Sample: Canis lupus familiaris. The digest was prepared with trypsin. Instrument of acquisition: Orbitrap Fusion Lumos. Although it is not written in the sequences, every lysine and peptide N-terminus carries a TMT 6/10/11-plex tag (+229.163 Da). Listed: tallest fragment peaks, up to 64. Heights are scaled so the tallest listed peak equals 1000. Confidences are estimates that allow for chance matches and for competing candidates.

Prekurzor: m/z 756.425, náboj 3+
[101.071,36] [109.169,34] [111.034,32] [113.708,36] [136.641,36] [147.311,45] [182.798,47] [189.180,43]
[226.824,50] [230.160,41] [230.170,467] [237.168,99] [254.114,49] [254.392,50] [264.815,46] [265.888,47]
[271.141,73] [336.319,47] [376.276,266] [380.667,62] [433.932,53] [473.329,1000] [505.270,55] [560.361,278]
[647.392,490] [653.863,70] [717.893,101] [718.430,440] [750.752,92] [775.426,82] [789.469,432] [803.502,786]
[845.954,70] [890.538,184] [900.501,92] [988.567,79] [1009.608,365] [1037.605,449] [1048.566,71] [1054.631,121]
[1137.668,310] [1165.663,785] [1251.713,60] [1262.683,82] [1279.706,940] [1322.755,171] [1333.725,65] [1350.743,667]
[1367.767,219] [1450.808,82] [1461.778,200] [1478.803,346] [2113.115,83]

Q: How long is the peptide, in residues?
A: 15 residues in total.

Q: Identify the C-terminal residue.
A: Lysine, K.

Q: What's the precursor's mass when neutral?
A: 2266.253 Da, obtained as 3 × (m/z − 1.00728).

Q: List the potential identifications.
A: KTDSFQNAQAASSPK
Match confidence: 99%

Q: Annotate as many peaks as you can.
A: 101.071 = imm Q, 230.170 = whole tag, 237.168 = y2++, 271.141 = internal-AQA, 376.276 = y1, 473.329 = y2, 560.361 = y3, 647.392 = y4, 718.430 = y5, 750.752 = precursor-NH3+++, 775.426 = b10++, 789.469 = y6, 803.502 = b3, 890.538 = b4, 900.501 = y7-NH3, 988.567 = y8, 1009.608 = a5, 1037.605 = b5, 1137.668 = a6, 1165.663 = b6, 1251.713 = a7, 1262.683 = b7-NH3, 1279.706 = b7, 1322.755 = a8, 1333.725 = b8-NH3, 1350.743 = b8, 1450.808 = a9, 1461.778 = b9-NH3, 1478.803 = b9

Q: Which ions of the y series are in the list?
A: y1, y2, y3, y4, y5, y6 and y8.